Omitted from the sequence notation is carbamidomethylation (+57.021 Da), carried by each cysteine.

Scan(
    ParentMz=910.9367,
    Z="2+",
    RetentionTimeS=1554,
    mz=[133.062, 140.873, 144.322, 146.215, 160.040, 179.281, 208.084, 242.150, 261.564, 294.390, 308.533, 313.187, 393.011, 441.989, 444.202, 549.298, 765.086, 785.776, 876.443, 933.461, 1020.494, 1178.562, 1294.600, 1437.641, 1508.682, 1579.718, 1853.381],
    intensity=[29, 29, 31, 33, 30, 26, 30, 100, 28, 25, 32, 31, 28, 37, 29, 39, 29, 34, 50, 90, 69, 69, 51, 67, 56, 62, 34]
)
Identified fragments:
* 549.298 = y5
* 876.443 = y8
* 933.461 = y9
* 1020.494 = y10
* 1178.562 = y12
* 1437.641 = y15
* 1508.682 = y16
* 1579.718 = y17
* 242.150 = b2
* 313.187 = b3
First choice: IQAAGSDSASGPTETSVSR (0.90)
Mods: none
Molecular formula: C72H121N23O32
Protein: Vacuolar protein sorting-associated protein 54 (VPS54, A0A671WEN0)
Residues: 552-570
Protein's organism: Sparus aurata
Stretches of unproven order: I1-Q2, G5-D7, S8-A9, P12-E14, T15-R19

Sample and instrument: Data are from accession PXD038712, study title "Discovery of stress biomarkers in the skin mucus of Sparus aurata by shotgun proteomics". This one is from Sparus aurata. Recorded for this sample: material: skin mucus; treatment: hypoxia. Proteolysis: trypsin. Recorded on Q Exactive.